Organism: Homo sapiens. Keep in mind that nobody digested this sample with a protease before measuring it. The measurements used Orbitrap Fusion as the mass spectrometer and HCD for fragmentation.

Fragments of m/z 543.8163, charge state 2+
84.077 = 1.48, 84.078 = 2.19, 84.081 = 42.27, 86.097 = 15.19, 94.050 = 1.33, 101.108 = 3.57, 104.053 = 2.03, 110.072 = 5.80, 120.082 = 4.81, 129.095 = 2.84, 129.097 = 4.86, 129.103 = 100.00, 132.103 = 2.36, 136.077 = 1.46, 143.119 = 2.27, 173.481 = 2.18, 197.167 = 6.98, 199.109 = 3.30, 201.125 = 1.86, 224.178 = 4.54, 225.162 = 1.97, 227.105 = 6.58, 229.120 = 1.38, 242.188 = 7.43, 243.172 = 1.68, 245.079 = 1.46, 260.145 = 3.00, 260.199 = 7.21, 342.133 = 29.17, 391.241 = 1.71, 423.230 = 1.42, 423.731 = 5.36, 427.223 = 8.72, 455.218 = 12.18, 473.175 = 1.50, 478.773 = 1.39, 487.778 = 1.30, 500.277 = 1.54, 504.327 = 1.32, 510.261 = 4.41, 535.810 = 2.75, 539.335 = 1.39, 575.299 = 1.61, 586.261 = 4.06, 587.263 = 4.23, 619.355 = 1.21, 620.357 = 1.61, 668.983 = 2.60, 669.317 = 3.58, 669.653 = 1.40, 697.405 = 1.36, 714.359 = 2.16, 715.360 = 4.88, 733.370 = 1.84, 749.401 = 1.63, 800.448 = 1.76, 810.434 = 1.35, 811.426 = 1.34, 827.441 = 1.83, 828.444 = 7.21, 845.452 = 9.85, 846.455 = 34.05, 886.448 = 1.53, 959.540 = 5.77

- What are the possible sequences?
  - KLPEDIMKL | 0.99

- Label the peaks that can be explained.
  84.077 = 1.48 unknown, 84.078 = 2.19 unknown, 84.081 = 42.27 immonium K-NH3, 86.097 = 15.19 immonium L/I, 94.050 = 1.33 unknown, 101.108 = 3.57 a1, 104.053 = 2.03 immonium M, 110.072 = 5.80 unknown, 120.082 = 4.81 unknown, 129.095 = 2.84 unknown, 129.097 = 4.86 unknown, 129.103 = 100.00 unknown, 132.103 = 2.36 y1, 136.077 = 1.46 unknown, 143.119 = 2.27 unknown, 173.481 = 2.18 unknown, 197.167 = 6.98 unknown, 199.109 = 3.30 unknown, 201.125 = 1.86 unknown, 224.178 = 4.54 b2-H2O, 225.162 = 1.97 b2-NH3, 227.105 = 6.58 unknown, 229.120 = 1.38 unknown, 242.188 = 7.43 b2, 243.172 = 1.68 y2-NH3, 245.079 = 1.46 unknown, 260.145 = 3.00 unknown, 260.199 = 7.21 y2, 342.133 = 29.17 unknown, 391.241 = 1.71 y3, 423.230 = 1.42 y7^2+, 423.731 = 5.36 unknown, 427.223 = 8.72 unknown, 455.218 = 12.18 unknown, 473.175 = 1.50 unknown, 478.773 = 1.39 unknown, 487.778 = 1.30 unknown, 500.277 = 1.54 unknown, 504.327 = 1.32 y4, 510.261 = 4.41 unknown, 535.810 = 2.75 unknown, 539.335 = 1.39 unknown, 575.299 = 1.61 unknown, 586.261 = 4.06 unknown, 587.263 = 4.23 unknown, 619.355 = 1.21 y5, 620.357 = 1.61 unknown, 668.983 = 2.60 unknown, 669.317 = 3.58 unknown, 669.653 = 1.40 unknown, 697.405 = 1.36 unknown, 714.359 = 2.16 unknown, 715.360 = 4.88 unknown, 733.370 = 1.84 unknown, 749.401 = 1.63 unknown, 800.448 = 1.76 unknown, 810.434 = 1.35 unknown, 811.426 = 1.34 unknown, 827.441 = 1.83 b7, 828.444 = 7.21 unknown, 845.452 = 9.85 y7, 846.455 = 34.05 unknown, 886.448 = 1.53 unknown, 959.540 = 5.77 unknown